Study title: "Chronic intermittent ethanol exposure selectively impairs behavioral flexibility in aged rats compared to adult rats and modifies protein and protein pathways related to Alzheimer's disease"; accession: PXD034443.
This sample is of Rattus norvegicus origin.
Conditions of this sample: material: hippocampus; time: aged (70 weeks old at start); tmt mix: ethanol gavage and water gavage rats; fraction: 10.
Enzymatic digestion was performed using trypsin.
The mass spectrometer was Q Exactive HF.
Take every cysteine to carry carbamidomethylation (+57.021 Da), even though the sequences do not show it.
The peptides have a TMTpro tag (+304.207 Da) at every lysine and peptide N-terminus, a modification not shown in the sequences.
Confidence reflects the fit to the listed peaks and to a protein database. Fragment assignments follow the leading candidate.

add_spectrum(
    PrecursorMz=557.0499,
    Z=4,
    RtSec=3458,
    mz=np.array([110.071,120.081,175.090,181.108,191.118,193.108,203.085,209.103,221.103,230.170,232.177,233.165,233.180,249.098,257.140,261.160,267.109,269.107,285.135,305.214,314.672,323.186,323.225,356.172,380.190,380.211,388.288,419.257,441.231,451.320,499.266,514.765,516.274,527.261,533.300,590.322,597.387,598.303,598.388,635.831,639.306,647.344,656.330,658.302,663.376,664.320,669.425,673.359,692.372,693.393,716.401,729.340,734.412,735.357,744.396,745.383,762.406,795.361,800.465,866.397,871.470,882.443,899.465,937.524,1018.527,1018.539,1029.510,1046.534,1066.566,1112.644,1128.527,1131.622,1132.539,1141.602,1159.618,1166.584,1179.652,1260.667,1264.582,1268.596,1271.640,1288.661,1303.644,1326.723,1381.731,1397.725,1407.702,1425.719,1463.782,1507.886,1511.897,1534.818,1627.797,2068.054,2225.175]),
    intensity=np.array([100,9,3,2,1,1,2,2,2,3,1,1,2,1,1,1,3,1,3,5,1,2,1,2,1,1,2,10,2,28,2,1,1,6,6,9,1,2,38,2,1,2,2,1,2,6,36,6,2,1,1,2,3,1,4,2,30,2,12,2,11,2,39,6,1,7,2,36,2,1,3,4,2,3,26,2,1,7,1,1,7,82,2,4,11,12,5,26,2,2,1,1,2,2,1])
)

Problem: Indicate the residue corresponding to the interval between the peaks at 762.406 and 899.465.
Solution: A gap of 137.059 fits histidine (H), residue mass 137.059.

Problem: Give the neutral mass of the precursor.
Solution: 2224.170 Da, i.e. (m/z − 1.00728) × 4.

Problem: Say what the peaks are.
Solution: 110.071 [imm H], 1288.661 [b9], 899.465 [b6], 598.388 [y2], 1046.534 [b7], 669.425 [y3], 762.406 [b5], 451.320 [y1], 1159.618 [b8], 1425.719 [b10], 1397.725 [a10], 800.465 [y4], 871.470 [a6], 419.257 [b1], 120.081 [imm F], 590.322 [b3], 1018.539 [a7], 1260.667 [a9], 1271.640 [b9-NH3], 527.261 [int HFLE], 533.300 [b2], 673.359 [b4-H2O], 937.524 [y5], 1407.702 [b10-H2O], 305.214 [tag ion], 744.396 [b5-H2O], 1326.723 [y8], 1131.622 [a8], 734.412 [a5], 267.109 [int EH], 285.135 [int HF], 175.090 [int MA-CO], 1141.602 [b8-H2O], 635.831 [b9-H2O 2+], 356.172 [int AHF], 209.103 [int AH], 1463.782 [y9], 1627.797 [b12], 745.383 [b5-NH3], 1029.510 [b7-NH3], 1066.566 [y6], 882.443 [b6-NH3], 203.085 [int MA], 441.231 [b6-H2O 2+], 181.108 [int AH-CO], 514.765 [b7-H2O 2+], 269.107 [int HM], 249.098 [int EH-H2O], 257.140 [int HF-CO], 380.190 [int LEH], 516.274 [b2-NH3], 1179.652 [y7], 2225.175 [parent], 1534.818 [y10], 233.165 [int FL-CO], 261.160 [int FL]

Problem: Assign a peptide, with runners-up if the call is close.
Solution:
* NNGTAHFLEHMAFK (confident)

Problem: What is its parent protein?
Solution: Mitochondrial-processing peptidase subunit beta (Pmpcb, Q03346), residues 96 to 109.

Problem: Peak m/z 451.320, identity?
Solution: Identity of m/z 451.320: y1 - the last residue (K), charge 1+.

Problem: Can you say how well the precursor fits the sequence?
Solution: Error -0.2 ppm vs. calculated m/z 557.0500.